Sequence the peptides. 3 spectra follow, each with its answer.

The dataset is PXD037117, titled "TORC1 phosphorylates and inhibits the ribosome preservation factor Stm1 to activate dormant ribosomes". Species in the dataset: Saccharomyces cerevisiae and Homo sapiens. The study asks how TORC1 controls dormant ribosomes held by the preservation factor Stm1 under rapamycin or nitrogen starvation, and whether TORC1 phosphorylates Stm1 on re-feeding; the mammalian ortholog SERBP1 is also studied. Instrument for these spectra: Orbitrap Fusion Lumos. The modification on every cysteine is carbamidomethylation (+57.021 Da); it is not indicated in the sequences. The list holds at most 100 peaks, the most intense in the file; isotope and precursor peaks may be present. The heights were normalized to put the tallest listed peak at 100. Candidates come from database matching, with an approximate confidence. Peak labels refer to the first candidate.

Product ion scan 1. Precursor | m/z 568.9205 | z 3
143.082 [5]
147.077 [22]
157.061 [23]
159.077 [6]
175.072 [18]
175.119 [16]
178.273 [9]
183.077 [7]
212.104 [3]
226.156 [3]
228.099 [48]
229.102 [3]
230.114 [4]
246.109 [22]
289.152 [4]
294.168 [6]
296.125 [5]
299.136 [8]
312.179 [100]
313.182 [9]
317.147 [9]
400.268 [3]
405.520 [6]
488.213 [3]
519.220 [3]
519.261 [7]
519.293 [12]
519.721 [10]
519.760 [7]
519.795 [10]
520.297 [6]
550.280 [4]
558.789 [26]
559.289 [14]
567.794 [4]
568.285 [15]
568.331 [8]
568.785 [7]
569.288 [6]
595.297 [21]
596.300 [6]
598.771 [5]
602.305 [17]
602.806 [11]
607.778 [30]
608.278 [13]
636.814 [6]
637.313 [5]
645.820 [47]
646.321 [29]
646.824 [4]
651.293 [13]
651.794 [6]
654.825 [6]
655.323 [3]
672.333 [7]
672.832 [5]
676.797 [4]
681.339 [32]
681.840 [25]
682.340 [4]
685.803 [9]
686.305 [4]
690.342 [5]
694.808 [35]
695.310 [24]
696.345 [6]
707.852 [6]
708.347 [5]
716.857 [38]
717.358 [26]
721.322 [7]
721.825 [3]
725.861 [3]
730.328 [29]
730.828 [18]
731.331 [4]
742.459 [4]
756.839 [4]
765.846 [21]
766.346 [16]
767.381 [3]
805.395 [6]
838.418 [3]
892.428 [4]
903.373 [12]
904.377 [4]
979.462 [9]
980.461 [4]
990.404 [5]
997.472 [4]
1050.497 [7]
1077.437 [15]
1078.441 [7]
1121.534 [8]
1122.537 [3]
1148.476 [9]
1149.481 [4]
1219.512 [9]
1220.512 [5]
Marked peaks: 175.119 y1 +R; 312.179 y2 +H; 595.297 y5 +PAD; 488.213 y8 2+ +GRS[Phospho]; 607.778 y11 2+ +PAA; 651.293 y12 2+ +S; 694.808 y13 2+ +S; 175.072 b2 +SS; 246.109 b3 +A; 317.147 b4 +A; 294.168 y2-H2O; 558.789 y11-H3PO4 2+; 598.771 y11-H2O 2+; 602.305 y12-H3PO4 2+; 645.820 y13-H3PO4 2+; 685.803 y13-H2O 2+; 681.339 y14-H3PO4 2+; 721.322 y14-H2O 2+; 157.061 b2-H2O; 228.099 b3-H2O; 299.136 b4-H2O; 147.077 a2; 289.152 a4; 143.082 internal AA; 159.077 internal SA; 212.104 internal SAA-H2O; 230.114 internal SAA; 229.102 b3-H2O iso1; 313.182 y2 iso1; 559.289 y11-H3PO4 2+ iso1; 596.300 y5 iso1; 602.806 y12-H3PO4 2+ iso1; 608.278 y11 2+ iso1; 646.321 y13-H3PO4 2+ iso1; 646.824 y13-H3PO4 2+ iso2; 651.794 y12 2+ iso1; 681.840 y14-H3PO4 2+ iso1; 682.340 y14-H3PO4 2+ iso2; 686.305 y13-H2O 2+ iso1; 695.310 y13 2+ iso1; 721.825 y14-H2O 2+ iso1
Assignment: SSAASSPAAGRS[Phospho]PADHR
ID confidence: 99%
Not ruled out: none close
Mods: phosphorylation on S12 | Elemental formula: C64H106N25O28P | Backbone bonds with an ion: 9 of 16 | Stretches of unproven order: P7-A9, G10-S12, P13-D15

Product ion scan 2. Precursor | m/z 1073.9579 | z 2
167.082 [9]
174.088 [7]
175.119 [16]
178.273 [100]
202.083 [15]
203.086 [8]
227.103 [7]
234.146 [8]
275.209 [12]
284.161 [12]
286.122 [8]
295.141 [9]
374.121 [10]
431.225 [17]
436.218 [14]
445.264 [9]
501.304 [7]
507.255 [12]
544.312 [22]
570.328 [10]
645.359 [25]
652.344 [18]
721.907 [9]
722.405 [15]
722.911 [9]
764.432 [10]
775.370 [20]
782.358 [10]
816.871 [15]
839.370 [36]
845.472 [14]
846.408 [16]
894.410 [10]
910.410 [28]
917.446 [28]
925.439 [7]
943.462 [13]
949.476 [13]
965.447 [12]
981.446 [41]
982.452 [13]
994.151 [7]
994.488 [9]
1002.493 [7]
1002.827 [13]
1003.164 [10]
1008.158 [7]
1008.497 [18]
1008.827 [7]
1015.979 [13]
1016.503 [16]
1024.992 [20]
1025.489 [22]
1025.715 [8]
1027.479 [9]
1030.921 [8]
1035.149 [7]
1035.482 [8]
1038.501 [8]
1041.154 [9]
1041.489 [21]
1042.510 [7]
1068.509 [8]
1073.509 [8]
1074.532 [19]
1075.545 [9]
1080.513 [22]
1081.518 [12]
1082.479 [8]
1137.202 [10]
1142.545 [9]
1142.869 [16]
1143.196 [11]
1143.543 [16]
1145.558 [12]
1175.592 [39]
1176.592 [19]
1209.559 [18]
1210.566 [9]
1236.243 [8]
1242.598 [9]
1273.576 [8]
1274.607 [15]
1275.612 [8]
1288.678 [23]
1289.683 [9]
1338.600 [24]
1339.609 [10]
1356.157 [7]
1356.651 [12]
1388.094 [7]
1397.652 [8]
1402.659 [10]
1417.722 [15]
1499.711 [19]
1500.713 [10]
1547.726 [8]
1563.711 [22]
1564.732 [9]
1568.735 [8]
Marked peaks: 175.119 y1 +R; 436.218 y4 +SSS; 507.255 y5 +A; 839.370 y8 +GQM[Oxidation]; 910.410 y9 +A; 981.446 y10 +A; 1080.513 y11 +V; 1209.559 y12 +E; 1338.600 y13 +E; 1563.711 y15 +PQ; 775.370 y8-CH4SO; 846.408 y9-CH4SO; 917.446 y10-CH4SO; 1016.503 y11-CH4SO; 1145.558 y12-CH4SO; 1274.607 y13-CH4SO; 1402.659 y14-CH4SO; 1499.711 y15-CH4SO; 816.871 y16-H3PO4 2+; 286.122 b3-H2O; 1068.509 b10-H3PO4; 982.452 y10 iso1; 1081.518 y11 iso1; 1210.566 y12 iso1; 1275.612 y13-CH4SO iso1; 1339.609 y13 iso1; 1500.713 y15-CH4SO iso1; 1564.732 y15 iso1
Assignment: AMTLS[Phospho]PQEEVAAGQM[Oxidation]ASSSR
ID confidence: 95%
Not ruled out: none close
Mods: phosphorylation on S5 and oxidation on M15 | Elemental formula: C82H140N25O36PS2 | Backbone bonds with an ion: 10 of 19 | Stretches of unproven order: A1-S5, P6-Q7, G13-M15

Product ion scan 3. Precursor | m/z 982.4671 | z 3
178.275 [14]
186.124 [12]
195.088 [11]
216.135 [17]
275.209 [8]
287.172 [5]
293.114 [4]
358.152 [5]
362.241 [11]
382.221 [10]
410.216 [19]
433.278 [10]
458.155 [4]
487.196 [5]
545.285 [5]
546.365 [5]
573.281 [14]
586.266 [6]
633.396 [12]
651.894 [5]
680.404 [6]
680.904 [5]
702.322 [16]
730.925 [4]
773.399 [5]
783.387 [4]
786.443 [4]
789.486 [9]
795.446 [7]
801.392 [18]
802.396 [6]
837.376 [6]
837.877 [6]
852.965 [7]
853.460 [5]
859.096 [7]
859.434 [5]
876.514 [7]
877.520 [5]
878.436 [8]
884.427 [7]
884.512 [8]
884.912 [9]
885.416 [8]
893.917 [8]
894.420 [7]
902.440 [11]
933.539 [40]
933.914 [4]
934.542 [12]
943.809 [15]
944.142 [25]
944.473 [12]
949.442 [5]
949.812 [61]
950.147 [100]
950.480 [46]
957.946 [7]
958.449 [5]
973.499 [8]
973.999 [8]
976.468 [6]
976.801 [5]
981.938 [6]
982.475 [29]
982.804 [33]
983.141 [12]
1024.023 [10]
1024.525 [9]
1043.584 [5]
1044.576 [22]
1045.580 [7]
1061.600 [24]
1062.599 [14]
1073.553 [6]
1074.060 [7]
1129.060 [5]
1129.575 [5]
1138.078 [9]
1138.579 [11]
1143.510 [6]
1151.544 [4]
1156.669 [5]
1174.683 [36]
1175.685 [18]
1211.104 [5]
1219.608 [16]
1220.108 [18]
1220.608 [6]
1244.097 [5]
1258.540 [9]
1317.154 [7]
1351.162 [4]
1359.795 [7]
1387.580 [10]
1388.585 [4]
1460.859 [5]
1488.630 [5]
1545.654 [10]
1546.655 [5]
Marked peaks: 275.209 y2 +KK; 362.241 y3 +S; 433.278 y4 +A; 546.365 y5 +L; 633.396 y6 +S; 789.486 y8 +GV; 876.514 y9 +S; 933.539 y10 +G; 1061.600 y11 +Q; 1174.683 y12 +L; 651.894 y13 2+ +K; 1359.795 y14 +G; 680.404 y14 2+; 1460.859 y15 +T; 730.925 y15 2+; 795.446 y16 2+ +E; 852.965 y17 2+ +D; 216.135 b2 +SK; 410.216 b4 +GH; 573.281 b5 +Y; 702.322 b6 +E; 801.392 b7 +V; 902.440 b8 +T; 1043.584 y11-H2O; 1044.576 y11-NH3; 1156.669 y12-H2O; 786.443 y16-H2O 2+; 973.499 y20-H3PO4 2+; 1024.023 y21-H3PO4 2+; 1073.553 y22-H3PO4 2+; 1138.078 y23-H3PO4 2+; 1219.608 y24-H3PO4 2+; 783.387 b7-H2O; 884.427 b8-H2O; 1143.510 b11-H3PO4; 1258.540 b12-H3PO4; 1387.580 b13-H3PO4; 1488.630 b14-H3PO4; 1545.654 b15-H3PO4; 837.376 b16-H3PO4 2+; 893.917 b17-H3PO4 2+; 957.946 b18-H3PO4 2+; 1151.544 b23-H3PO4 2+; 1351.162 b27-H3PO4 2+; 382.221 a4; 545.285 a5; 773.399 a7; 949.812 precursor-H3PO4 3+; 976.468 precursor-H2O 3+; 982.475 precursor 3+; 186.124 internal KG; 195.088 internal GH; 287.172 internal TGK; 293.114 internal YE; 358.152 internal GHY; 487.196 internal GHYE; 680.904 y14 2+ iso1; 802.396 b7 iso1; 837.877 b16-H3PO4 2+ iso1; 853.460 y17 2+ iso1; 877.520 y9 iso1; 894.420 b17-H3PO4 2+ iso1; 934.542 y10 iso1; 950.147 precursor-H3PO4 3+ iso1; 950.480 precursor-H3PO4 3+ iso2; 958.449 b18-H3PO4 2+ iso1; 973.999 y20-H3PO4 2+ iso1; 976.801 precursor-H2O 3+ iso1; 982.804 precursor 3+ iso1; 983.141 precursor 3+ iso2; 1024.525 y21-H3PO4 2+ iso1; 1045.580 y11-NH3 iso1; 1062.599 y11 iso1; 1074.060 y22-H3PO4 2+ iso1; 1138.579 y23-H3PO4 2+ iso1; 1175.685 y12 iso1; 1220.108 y24-H3PO4 2+ iso1; 1220.608 y24-H3PO4 2+ iso2; 1388.585 b13-H3PO4 iso1; 1546.655 b15-H3PO4 iso1
Assignment: SKGHYEVTGS[Phospho]DDETGKLQGSGVSLASKK
ID confidence: 95%
Not ruled out: none close
Mods: phosphorylation on S10 | Elemental formula: C120H198N35O49P | Backbone bonds with an ion: 21 of 27 | Stretches of unproven order: S1-K2, G3-H4, G9-D11, G21-V22